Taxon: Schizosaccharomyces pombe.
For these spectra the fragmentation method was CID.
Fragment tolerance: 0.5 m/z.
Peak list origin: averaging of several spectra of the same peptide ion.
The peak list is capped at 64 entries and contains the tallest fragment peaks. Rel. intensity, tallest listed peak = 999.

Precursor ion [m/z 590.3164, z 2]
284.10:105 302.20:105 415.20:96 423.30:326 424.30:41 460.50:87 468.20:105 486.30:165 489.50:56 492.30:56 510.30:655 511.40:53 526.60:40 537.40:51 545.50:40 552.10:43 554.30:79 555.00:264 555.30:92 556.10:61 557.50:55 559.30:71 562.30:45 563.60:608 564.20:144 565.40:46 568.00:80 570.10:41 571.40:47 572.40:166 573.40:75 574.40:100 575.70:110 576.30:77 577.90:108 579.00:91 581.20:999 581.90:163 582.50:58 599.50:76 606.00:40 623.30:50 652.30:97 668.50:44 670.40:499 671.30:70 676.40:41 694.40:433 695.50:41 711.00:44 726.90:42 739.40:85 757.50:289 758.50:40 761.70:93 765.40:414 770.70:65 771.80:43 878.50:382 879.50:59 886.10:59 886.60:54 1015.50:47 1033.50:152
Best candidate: DSVLALASFEK
Confidence: 99%
Theoretical neutral mass: 1178.6183 Da | Bonds covered: 7 of 10 | Species: Schizosaccharomyces pombe | Stretches of unproven order: D1-V3, F9-E10
Annotated peaks:
284.10 105 b(3)-H2O
302.20 105 b(3)
415.20 96 b(4)
423.30 326 y(3)
424.30 41 y(3) iso1
460.50 87 unknown
468.20 105 b(5)-H2O
486.30 165 b(5)
489.50 56 unknown
492.30 56 y(4)-H2O
510.30 655 y(4)
511.40 53 y(4) iso1
526.60 40 unknown
537.40 51 unknown
545.50 40 unknown
552.10 43 unknown
554.30 79 unknown
555.00 264 unknown
555.30 92 unknown
556.10 61 unknown
557.50 55 unknown
559.30 71 unknown
562.30 45 unknown
563.60 608 unknown
564.20 144 y(5)-NH3
565.40 46 unknown
568.00 80 unknown
570.10 41 unknown
571.40 47 a(6)
572.40 166 unknown
573.40 75 unknown
574.40 100 unknown
575.70 110 unknown
576.30 77 unknown
577.90 108 unknown
579.00 91 unknown
581.20 999 unknown
581.90 163 unknown
582.50 58 unknown
599.50 76 b(6)
606.00 40 unknown
623.30 50 unknown
652.30 97 b(7)-H2O
668.50 44 unknown
670.40 499 b(7)
671.30 70 b(7) iso1
676.40 41 y(6)-H2O
694.40 433 y(6)
695.50 41 y(6) iso1
711.00 44 unknown
726.90 42 unknown
739.40 85 b(8)-H2O
757.50 289 b(8)
758.50 40 b(8) iso1
761.70 93 unknown
765.40 414 y(7)
770.70 65 unknown
771.80 43 unknown
878.50 382 y(8)
879.50 59 y(8) iso1
886.10 59 unknown
886.60 54 unknown
1015.50 47 b(10)-H2O
1033.50 152 b(10)